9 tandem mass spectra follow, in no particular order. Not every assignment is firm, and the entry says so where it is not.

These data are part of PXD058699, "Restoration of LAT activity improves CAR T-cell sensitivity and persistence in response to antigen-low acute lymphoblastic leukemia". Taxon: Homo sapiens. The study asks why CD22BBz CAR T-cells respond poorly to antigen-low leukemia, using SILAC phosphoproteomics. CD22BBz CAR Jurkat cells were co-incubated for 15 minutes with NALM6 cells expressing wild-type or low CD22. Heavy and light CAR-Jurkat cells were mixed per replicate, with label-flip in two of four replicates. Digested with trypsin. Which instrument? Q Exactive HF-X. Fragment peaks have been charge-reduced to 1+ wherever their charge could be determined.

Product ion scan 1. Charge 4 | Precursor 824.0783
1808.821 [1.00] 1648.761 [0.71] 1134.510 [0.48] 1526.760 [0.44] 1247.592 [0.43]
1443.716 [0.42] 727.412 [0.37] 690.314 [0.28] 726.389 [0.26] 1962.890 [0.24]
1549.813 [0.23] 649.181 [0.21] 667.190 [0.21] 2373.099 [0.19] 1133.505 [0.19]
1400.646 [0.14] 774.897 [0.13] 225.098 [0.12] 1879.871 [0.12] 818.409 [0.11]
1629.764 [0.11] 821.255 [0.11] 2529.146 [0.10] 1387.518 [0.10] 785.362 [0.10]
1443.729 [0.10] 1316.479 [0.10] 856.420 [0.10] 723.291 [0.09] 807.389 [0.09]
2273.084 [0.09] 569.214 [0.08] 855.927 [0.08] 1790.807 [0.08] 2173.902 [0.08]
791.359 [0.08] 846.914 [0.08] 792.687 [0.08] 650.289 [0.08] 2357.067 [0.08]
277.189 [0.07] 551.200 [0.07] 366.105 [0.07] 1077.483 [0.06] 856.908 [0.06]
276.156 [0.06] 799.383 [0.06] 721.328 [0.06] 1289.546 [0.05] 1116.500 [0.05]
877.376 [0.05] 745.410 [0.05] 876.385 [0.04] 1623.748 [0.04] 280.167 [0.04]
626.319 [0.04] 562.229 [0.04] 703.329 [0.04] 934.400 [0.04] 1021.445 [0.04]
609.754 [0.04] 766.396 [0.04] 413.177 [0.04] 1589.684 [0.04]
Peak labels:
225.098,b2
276.156,y2
366.105,internal PST(+79.97)
551.200,b12-H3PO4^2
562.229,internal PST(+79.97)PV
569.214,b6-H3PO4
649.181,b6-H2O
667.190,b6
690.314,y6
723.291,b8-H3PO4
807.389,y16-H3PO4^2
818.409,y7
821.255,b8
855.927,y17-H3PO4^2
876.385,y26^3
1077.483,y10
1116.500,y11-H2O
1134.510,y11
1247.592,y12
1316.479,b14-H3PO4
1387.518,b15-H3PO4
1443.716,y14
1526.760,y15-H3PO4
1790.807,y17-H2O
1808.821,y17
1879.871,y18
1962.890,y19-H2O
2529.146,y26-H3PO4
Interpretation: SHMSGS(+79.97)PGPGGS(+79.97)NTAPST(+79.97)PVIGGSDKPGMEEK, 0.35; or SHMS(+79.97)GSPGPGGS(+79.97)NTAPST(+79.97)PVIGGSDKPGMEEK, 0.20; or SHMSGS(+79.97)PGPGGS(+79.97)NTAPS(+79.97)TPVIGGSDKPGMEEK, 0.10; or SHMSGS(+79.97)PGPGGSNT(+79.97)APST(+79.97)PVIGGSDKPGMEEK, 0.10

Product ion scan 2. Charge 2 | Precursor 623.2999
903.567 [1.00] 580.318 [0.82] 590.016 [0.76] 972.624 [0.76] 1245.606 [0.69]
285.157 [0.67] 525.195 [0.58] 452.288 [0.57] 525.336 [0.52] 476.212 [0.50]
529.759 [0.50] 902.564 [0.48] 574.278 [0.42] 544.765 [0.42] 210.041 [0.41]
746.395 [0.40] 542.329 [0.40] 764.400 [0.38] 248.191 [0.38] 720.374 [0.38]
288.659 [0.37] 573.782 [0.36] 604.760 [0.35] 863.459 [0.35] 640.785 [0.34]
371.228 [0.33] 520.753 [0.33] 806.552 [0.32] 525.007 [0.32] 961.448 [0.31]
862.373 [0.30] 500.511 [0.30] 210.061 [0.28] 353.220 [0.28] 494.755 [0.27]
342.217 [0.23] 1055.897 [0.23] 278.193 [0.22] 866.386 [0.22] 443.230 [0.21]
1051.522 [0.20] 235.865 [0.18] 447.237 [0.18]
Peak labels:
285.157,b3
580.318,y5
764.400,y7-H3PO4
862.373,y7
863.459,y8-H3PO4
961.448,y8
Interpretation: ANVVTT(+79.97)PSTNR(+6.02), 0.50; or ANVVT(+79.97)TPSTNR(+6.02), 0.20

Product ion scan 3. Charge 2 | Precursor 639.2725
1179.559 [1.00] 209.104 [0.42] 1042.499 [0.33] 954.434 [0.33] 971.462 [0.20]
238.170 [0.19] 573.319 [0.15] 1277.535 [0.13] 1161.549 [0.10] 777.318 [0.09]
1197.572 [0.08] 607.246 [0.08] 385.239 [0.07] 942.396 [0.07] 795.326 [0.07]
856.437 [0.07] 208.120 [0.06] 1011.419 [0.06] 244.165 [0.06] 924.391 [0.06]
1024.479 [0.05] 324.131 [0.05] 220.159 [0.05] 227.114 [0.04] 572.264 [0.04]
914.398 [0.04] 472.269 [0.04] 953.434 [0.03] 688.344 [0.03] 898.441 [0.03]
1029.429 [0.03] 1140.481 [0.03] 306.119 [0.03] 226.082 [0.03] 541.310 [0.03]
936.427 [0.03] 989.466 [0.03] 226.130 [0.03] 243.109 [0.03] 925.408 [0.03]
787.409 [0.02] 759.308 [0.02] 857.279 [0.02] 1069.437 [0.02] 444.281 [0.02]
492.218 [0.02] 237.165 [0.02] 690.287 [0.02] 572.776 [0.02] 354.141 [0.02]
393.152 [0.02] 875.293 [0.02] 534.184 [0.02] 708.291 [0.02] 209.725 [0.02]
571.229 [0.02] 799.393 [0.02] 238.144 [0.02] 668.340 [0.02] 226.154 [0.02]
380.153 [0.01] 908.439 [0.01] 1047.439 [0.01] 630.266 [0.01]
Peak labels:
306.119,b3-H2O
324.131,b3
393.152,b4-H3PO4
630.266,precursor-H2O^2
787.409,y6
856.437,y7-H3PO4
954.434,y7
1011.419,y8
1277.535,precursor
Interpretation: EHGS(+79.97)IIT(+79.97)QAR(+6.02), 0.25

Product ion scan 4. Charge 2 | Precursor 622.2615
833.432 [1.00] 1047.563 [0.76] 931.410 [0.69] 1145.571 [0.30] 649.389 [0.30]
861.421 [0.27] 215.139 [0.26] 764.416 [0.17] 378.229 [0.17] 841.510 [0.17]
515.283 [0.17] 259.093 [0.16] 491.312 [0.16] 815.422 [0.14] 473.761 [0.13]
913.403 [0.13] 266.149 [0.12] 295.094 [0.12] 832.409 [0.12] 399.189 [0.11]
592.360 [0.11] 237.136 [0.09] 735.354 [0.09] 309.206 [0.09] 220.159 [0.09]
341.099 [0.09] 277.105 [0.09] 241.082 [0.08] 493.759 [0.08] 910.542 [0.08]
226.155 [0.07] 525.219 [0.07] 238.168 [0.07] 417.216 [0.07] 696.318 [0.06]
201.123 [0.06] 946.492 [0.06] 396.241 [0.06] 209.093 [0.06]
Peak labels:
215.139,b2
220.159,y2-H2O
238.168,y2
309.206,y3
378.229,y4-H3PO4
399.189,b4-H3PO4
491.312,y5-H3PO4
592.360,y6-H3PO4
649.389,y7-H3PO4
764.416,y8-H3PO4
931.410,y9-H3PO4
Interpretation: TIS(+79.97)DGTIS(+79.97)ASK(+4.03), 0.65; or TIS(+79.97)DGT(+79.97)ISASK(+4.03), 0.30

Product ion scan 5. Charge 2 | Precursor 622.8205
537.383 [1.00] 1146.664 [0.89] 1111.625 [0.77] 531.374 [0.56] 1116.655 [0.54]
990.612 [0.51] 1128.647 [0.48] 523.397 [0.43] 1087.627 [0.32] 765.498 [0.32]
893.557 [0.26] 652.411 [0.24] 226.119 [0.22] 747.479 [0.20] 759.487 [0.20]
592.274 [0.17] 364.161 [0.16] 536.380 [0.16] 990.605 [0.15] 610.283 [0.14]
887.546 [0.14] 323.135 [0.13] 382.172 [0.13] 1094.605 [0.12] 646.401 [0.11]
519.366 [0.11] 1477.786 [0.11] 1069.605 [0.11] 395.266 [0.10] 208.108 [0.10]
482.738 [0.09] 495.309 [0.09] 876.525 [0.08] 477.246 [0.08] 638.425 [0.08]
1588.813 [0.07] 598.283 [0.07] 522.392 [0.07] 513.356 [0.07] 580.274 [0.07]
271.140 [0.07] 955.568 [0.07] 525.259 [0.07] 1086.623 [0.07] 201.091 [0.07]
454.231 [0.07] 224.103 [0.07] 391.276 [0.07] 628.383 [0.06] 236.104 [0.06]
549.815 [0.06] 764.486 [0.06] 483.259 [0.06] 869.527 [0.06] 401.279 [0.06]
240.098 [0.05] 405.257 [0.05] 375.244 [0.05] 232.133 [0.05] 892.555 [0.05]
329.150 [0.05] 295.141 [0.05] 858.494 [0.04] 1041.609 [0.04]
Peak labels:
990.605,y8
Interpretation: S(+79.97)ST(+79.97)PIK(+4.03)GPK(+4.03)R(+6.02), 0.20; or SS(+79.97)T(+79.97)PIK(+4.03)GPK(+4.03)R(+6.02), 0.15

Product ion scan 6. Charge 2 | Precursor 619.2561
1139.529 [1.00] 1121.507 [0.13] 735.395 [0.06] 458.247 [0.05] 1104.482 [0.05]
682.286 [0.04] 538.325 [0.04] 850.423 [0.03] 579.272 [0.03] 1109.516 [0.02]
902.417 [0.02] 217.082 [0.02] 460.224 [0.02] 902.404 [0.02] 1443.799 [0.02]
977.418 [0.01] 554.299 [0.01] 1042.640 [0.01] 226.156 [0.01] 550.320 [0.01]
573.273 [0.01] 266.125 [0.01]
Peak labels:
458.247,y4
460.224,y8-H3PO4^2
573.273,y5
682.286,b6-H3PO4
735.395,y6
850.423,y7
Interpretation: GYS(+79.97)DR(+6.02)DGYGR(+6.02), 0.90

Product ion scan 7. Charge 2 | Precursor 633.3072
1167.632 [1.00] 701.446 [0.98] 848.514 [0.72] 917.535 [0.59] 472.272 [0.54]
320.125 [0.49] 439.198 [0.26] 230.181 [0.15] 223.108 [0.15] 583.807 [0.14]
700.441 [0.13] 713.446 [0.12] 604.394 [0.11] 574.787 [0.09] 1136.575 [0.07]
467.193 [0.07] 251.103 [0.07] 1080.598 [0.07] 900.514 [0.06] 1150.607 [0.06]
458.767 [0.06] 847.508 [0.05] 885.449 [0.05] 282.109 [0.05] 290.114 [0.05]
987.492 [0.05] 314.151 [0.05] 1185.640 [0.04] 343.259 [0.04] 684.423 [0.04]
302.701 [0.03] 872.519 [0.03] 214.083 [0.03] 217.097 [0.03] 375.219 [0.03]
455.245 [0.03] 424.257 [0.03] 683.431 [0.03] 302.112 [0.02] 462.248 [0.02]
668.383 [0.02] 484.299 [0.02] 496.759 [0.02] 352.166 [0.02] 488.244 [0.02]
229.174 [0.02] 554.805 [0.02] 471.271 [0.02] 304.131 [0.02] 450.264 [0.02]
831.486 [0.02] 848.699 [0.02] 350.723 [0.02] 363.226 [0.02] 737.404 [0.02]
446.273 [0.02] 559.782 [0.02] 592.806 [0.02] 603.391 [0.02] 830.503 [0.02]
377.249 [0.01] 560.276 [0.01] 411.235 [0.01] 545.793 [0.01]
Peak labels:
223.108,a2
230.181,internal PK(+4.03)
251.103,b2
302.701,y5^2
320.125,b3-H3PO4
375.219,y3
377.249,internal FPK(+4.03)
455.245,y4-NH3
467.193,b4-H3PO4
472.272,y4
604.394,y5
684.423,y6-NH3
701.446,y6
831.486,y7-NH3
848.514,y7
917.535,y8-H3PO4
987.492,b9-H3PO4
1080.598,y9-H3PO4
Interpretation: SYS(+79.97)FPK(+4.03)PGHR(+6.02), 0.99

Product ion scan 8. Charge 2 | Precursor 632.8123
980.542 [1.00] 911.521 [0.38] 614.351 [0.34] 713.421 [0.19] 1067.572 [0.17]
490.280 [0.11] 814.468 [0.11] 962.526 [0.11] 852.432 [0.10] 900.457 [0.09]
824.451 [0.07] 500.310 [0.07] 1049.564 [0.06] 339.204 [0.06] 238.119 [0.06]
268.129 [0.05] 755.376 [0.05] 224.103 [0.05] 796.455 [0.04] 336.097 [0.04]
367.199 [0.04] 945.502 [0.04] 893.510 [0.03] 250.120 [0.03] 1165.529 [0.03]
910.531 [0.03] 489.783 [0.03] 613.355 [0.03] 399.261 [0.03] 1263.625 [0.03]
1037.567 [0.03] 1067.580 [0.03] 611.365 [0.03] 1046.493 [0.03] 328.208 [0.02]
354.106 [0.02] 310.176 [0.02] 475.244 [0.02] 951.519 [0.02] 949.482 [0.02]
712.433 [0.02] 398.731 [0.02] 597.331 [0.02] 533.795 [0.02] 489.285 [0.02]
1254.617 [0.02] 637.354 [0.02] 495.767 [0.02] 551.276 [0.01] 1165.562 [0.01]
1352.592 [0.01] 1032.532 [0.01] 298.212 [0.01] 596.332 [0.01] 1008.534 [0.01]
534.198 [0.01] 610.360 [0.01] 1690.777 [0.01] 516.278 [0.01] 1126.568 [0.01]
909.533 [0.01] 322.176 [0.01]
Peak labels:
298.212,y2
399.261,y3
475.244,y7^2
949.482,y7
980.542,y8-H3PO4
1067.572,y9-H3PO4
1165.562,y9
Interpretation: VSEK(+4.03)S(+79.97)HNTFK(+4.03), 0.95; or VSEK(+4.03)SHNT(+79.97)FK(+4.03), 0.05

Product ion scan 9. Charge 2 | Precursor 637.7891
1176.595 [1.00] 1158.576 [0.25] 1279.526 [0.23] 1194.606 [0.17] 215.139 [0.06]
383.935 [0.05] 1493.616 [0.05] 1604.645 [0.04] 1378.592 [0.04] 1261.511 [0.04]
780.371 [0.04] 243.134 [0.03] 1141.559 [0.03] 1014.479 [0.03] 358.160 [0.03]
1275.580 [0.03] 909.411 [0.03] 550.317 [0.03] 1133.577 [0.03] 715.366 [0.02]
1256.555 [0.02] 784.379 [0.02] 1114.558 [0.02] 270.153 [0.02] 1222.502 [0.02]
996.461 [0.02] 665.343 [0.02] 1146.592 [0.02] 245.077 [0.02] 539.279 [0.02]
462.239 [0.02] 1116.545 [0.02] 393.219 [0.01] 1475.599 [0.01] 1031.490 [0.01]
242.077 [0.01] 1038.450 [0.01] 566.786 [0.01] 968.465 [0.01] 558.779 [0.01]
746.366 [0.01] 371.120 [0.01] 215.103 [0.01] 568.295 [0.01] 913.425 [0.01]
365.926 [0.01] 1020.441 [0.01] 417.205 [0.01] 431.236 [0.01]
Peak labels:
393.219,b3
417.205,b7-H3PO4^2
431.236,y3
462.239,b4-H3PO4
568.295,y4
715.366,y5
746.366,b6-H3PO4
784.379,y6-H3PO4
913.425,y7-H3PO4
996.461,b8-H3PO4
1014.479,y8-H3PO4
Interpretation: R(+6.02)TES(+79.97)FHSYR(+6.02), 0.90